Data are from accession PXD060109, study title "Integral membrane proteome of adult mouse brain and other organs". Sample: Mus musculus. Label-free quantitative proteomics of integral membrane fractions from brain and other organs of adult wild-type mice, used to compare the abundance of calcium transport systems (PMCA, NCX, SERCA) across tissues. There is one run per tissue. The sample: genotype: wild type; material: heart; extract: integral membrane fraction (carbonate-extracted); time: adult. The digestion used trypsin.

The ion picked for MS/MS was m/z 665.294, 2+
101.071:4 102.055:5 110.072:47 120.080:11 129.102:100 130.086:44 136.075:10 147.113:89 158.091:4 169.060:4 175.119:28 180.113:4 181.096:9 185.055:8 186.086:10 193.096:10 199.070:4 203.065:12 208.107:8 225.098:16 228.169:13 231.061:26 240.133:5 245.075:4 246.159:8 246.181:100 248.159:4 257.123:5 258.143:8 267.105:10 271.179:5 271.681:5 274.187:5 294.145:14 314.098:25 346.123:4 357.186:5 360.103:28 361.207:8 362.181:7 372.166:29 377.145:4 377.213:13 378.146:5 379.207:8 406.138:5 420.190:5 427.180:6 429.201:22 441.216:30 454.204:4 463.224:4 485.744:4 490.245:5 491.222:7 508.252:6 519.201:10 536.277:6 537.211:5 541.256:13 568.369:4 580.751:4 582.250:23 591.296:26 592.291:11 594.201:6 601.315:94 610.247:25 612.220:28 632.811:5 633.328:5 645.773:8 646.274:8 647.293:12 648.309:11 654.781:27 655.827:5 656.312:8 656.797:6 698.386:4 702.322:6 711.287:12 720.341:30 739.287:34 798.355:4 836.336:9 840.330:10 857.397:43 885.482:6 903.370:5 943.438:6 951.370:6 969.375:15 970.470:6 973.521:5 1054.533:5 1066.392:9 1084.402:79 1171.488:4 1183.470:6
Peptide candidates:
1) DDT[Formyl]LHETEDVK: fair, 70%
2) [Formyl]-DDTLHETEDVK: speculative, 20%
Protein's organism: Mus musculus | Measured neutral mass: 1328.573 Da
What each peak is, assuming the first:
m/z 102.055: E immonium
m/z 110.072: H immonium
m/z 129.102: y1-H2O
m/z 130.086: y1-NH3
m/z 147.113: y1
m/z 203.065: a2
m/z 228.169: y2-H2O
m/z 231.061: b2
m/z 245.075: DT[Formyl] internal
m/z 246.181: y2
m/z 267.105: HE internal
m/z 346.123: TED internal
m/z 360.103: b3
m/z 361.207: y3
m/z 420.190: y7-H2O^2+
m/z 429.201: y7^2+
m/z 485.744: y8^2+
m/z 490.245: y4
m/z 541.256: y9-H2O^2+
m/z 582.250: a5
m/z 591.296: y5
m/z 610.247: b5
m/z 702.322: y6-H2O
m/z 711.287: a6
m/z 720.341: y6
m/z 739.287: b6
m/z 840.330: b7
m/z 857.397: y7
m/z 951.370: b8-H2O
m/z 969.375: b8
m/z 970.470: y8
m/z 1066.392: b9-H2O
m/z 1084.402: b9
m/z 1183.470: b10